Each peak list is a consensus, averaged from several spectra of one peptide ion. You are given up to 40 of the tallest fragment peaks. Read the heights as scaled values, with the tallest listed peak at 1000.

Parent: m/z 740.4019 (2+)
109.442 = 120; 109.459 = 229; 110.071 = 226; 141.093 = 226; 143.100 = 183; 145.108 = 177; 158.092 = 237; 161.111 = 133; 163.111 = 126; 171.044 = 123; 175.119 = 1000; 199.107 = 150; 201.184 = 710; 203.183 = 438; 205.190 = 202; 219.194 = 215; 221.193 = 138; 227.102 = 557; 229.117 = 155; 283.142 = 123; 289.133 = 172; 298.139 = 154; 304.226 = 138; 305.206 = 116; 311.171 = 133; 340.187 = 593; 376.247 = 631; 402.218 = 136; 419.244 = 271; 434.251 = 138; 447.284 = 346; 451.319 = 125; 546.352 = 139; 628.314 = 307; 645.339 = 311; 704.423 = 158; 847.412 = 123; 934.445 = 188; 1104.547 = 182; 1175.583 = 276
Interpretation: [iTRAQ8plex]-AAVSAMPELMR
Confidence in the match: 0.99
PTMs: an iTRAQ 8-plex tag on the N-terminus
Chemical formula: C56[13C]7H110N17[15N]O18S2
Intensity explained: 56%
Backbone bonds with an ion: 8 of 10
Residues whose order the peaks leave open: P7-E8, L9-M10
Assignments: y1 at 175.119, y3 at 419.244, y5 at 645.339, y7 at 847.412, y8 at 934.445, y10 at 1104.547, b1 at 376.247, b2 at 447.284, b3 at 546.352, b5 at 704.423, y1-NH3 at 158.092, y2-NH3 at 289.133, y3-NH3 at 402.218, y5-NH3 at 628.314, PE-CO internal at 199.107, PE internal at 227.102, PEL internal at 340.187, tag ion at 305.206

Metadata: The sample under study is from Arabidopsis thaliana. Tandem mass spectra were obtained by HCD.